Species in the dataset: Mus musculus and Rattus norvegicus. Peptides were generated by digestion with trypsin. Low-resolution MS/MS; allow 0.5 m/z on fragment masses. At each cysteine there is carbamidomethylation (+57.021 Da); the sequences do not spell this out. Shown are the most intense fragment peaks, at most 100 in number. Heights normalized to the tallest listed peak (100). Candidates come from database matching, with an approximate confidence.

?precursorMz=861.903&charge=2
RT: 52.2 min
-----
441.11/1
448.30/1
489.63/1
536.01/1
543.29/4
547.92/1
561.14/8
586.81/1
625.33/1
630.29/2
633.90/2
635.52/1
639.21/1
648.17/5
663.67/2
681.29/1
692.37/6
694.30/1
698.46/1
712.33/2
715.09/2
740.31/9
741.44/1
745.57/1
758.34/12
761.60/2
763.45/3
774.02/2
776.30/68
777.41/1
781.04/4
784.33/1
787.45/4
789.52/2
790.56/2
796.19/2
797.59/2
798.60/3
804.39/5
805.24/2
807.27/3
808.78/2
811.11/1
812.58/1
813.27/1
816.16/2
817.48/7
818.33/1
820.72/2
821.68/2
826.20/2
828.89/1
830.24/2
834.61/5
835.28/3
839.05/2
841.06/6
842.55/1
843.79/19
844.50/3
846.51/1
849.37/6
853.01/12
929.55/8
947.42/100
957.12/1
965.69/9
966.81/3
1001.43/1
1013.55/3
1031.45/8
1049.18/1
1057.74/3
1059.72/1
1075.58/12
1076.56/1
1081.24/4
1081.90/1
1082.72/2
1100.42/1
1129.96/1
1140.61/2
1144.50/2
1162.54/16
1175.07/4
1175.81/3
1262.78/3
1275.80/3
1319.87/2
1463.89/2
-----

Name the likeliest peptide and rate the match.
1. ISCSLSQPSAGSSGGSQL (0.99)

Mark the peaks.
692.37 [y8] | 763.45 [y9] | 947.42 [y11] | 1075.58 [y12] | 1162.54 [y13] | 561.14 [b5] | 648.17 [b6] | 776.30 [b7] | 1031.45 [b10] | 543.29 [b5-H2O] | 630.29 [b6-H2O] | 758.34 [b7-H2O] | 1013.55 [b10-H2O] | 853.01 [precursor-H2O²⁺] | 777.41 [b7 isotope] | 1076.56 [y12 isotope]

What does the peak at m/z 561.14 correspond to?
Ion: b5. m/z: 561.14. Corresponds to the first 5 residues (ISCSL), charge 1+.

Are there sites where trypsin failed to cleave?
None were missed.